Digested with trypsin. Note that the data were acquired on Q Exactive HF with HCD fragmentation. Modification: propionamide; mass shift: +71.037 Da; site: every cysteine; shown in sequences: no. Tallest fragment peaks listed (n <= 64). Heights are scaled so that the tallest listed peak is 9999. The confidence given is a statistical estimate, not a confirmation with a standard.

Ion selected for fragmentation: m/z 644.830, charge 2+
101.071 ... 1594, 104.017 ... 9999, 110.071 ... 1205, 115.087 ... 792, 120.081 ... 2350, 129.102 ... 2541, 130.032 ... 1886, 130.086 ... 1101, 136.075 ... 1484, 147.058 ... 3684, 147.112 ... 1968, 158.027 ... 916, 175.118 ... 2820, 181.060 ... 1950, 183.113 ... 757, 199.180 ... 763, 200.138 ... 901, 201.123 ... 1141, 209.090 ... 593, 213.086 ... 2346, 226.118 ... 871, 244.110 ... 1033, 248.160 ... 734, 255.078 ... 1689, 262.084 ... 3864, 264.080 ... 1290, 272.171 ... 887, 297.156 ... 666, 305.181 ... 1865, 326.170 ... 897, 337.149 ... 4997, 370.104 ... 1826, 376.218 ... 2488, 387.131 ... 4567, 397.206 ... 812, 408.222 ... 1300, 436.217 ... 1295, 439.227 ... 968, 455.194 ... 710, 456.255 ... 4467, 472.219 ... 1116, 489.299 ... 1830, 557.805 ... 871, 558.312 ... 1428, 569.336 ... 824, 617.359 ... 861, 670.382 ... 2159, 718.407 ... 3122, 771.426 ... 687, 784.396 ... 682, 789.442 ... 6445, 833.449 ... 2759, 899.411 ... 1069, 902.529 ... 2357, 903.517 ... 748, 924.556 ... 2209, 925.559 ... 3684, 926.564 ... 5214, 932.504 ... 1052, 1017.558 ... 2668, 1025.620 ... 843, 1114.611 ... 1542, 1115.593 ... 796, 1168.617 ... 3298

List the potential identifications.
CPDIATQLAGTK
Match probability: 99%

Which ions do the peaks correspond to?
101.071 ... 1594 [imm(Q)], 104.017 ... 9999 [n/a], 110.071 ... 1205 [n/a], 115.087 ... 792 [n/a], 120.081 ... 2350 [n/a], 129.102 ... 2541 [y1-H2O], 130.032 ... 1886 [n/a], 130.086 ... 1101 [y1-NH3], 136.075 ... 1484 [n/a], 147.058 ... 3684 [a1], 147.112 ... 1968 [y1], 158.027 ... 916 [n/a], 175.118 ... 2820 [n/a], 181.060 ... 1950 [n/a], 183.113 ... 757 [n/a], 199.180 ... 763 [n/a], 200.138 ... 901 [n/a], 201.123 ... 1141 [n/a], 209.090 ... 593 [n/a], 213.086 ... 2346 [n/a], 226.118 ... 871 [n/a], 244.110 ... 1033 [a2], 248.160 ... 734 [y2], 255.078 ... 1689 [n/a], 262.084 ... 3864 [n/a], 264.080 ... 1290 [n/a], 272.171 ... 887 [n/a], 297.156 ... 666 [n/a], 305.181 ... 1865 [y3], 326.170 ... 897 [int. PDI], 337.149 ... 4997 [n/a], 370.104 ... 1826 [n/a], 376.218 ... 2488 [y4], 387.131 ... 4567 [b3], 397.206 ... 812 [int. PDIA], 408.222 ... 1300 [n/a], 436.217 ... 1295 [n/a], 439.227 ... 968 [n/a], 455.194 ... 710 [n/a], 456.255 ... 4467 [n/a], 472.219 ... 1116 [n/a], 489.299 ... 1830 [y5], 557.805 ... 871 [y11 2+], 558.312 ... 1428 [n/a], 569.336 ... 824 [n/a], 617.359 ... 861 [y6], 670.382 ... 2159 [n/a], 718.407 ... 3122 [y7], 771.426 ... 687 [y8-H2O], 784.396 ... 682 [n/a], 789.442 ... 6445 [y8], 833.449 ... 2759 [n/a], 899.411 ... 1069 [n/a], 902.529 ... 2357 [y9], 903.517 ... 748 [n/a], 924.556 ... 2209 [n/a], 925.559 ... 3684 [n/a], 926.564 ... 5214 [n/a], 932.504 ... 1052 [n/a], 1017.558 ... 2668 [y10], 1025.620 ... 843 [n/a], 1114.611 ... 1542 [y11], 1115.593 ... 796 [n/a], 1168.617 ... 3298 [n/a]

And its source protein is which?
Glutathione synthetase (GSS, P48637), residues 294 to 305.

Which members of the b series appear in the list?
b3.

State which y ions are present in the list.
y1, y2, y3, y4, y5, y6, y7, y8, y9, y10 and y11.